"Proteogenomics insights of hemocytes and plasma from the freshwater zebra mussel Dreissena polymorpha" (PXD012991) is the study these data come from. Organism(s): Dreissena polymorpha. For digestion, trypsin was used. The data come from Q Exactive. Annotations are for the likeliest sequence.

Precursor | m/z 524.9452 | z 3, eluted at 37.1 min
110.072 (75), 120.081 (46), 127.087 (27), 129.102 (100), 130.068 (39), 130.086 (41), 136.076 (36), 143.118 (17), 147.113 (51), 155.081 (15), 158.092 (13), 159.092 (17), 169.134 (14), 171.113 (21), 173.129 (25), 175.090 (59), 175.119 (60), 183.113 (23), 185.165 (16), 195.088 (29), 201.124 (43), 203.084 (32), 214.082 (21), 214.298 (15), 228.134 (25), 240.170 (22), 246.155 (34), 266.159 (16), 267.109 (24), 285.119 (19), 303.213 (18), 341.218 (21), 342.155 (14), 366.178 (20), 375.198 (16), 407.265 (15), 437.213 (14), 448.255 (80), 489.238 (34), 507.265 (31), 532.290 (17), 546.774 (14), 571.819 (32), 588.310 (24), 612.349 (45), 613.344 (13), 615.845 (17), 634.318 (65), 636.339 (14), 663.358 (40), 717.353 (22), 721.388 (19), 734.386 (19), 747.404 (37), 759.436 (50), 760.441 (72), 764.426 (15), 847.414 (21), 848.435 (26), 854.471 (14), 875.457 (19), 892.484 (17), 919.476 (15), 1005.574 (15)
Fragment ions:
147.113: y1
407.265: y3
764.426: y6
892.484: y7
1005.574: y8
571.819: y9 2+
636.339: y10 2+
721.388: y12 2+
203.084: b2
129.102: y1-H2O
130.086: y1-NH3
747.404: y6-NH3
875.457: y7-NH3
175.090: a2
366.178: internal-VEH
437.213: internal-AVEH
110.072: imm H
120.081: imm F
Peptide matches: {"MAVEHIQNKDFLK": 0.99}
Monoisotopic mass: 1571.8130 Da | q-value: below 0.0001 | From protein: Carboxypeptidase (DPMN_057838, A0A9D4C0Z6) | Location: 277-289 | Species: Dreissena polymorpha | Measured neutral mass: 1571.814 Da